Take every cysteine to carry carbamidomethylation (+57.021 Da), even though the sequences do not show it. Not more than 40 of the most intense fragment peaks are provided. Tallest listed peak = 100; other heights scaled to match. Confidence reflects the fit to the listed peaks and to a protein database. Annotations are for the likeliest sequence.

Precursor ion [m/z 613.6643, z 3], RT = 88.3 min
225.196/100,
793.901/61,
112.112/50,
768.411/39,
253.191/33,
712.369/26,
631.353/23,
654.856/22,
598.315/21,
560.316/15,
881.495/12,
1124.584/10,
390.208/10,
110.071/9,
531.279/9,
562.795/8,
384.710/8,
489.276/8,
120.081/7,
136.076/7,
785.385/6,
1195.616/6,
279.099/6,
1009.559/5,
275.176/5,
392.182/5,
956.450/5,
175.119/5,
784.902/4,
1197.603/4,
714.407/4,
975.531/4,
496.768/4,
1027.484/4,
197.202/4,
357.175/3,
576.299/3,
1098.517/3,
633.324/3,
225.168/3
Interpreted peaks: {"imm(H)": 110.071, "a1": 112.112, "imm(Y)": 136.076, "y1": 175.119, "a2": 225.196, "b2": 253.191, "YD internal": 279.099, "DQL internal": 357.175, "y8^2": 384.710, "y4": 390.208, "LYD internal": 392.182, "y5": 489.276, "y10-NH3^2": 496.768, "b4": 531.279, "y6": 560.316, "y11^2": 562.795, "y12^2": 598.315, "y7": 631.353, "y13^2": 654.856, "y14^2": 712.369, "y8": 768.411, "y15-H2O^2": 784.902, "y15-NH3^2": 785.385, "y15^2": 793.901, "y9": 881.495, "y10": 1009.559, "y11": 1124.584, "y12": 1195.616}
Suggested sequence: (+26.02)-LLYDLADQLHAAVGASR (confidence 75%)
Measured neutral mass: 1837.971 Da

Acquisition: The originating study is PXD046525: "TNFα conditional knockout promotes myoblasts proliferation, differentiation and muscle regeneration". The material is from Mus musculus. Sample details: material: primary myoblasts; genotype: floxed control (Tnf flox); time: 2 days differentiation; extract: cytoplasmic protein fraction. The proteins had been digested by trypsin. The fragmentation method was HCD, and the measurements were made on Orbitrap Exploris 480.